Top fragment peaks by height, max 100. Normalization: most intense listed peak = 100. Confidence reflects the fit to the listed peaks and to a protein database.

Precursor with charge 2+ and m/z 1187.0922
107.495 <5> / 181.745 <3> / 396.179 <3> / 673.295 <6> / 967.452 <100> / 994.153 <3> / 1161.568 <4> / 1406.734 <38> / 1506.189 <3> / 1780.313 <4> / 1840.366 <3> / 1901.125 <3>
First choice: no confident match
Observed mass: 2372.170 Da

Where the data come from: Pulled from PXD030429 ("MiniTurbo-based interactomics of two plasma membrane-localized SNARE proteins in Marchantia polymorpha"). The sample is from Marchantia polymorpha. Digestion: trypsin. The instrument was Q Exactive, and the fragmentation method was HCD.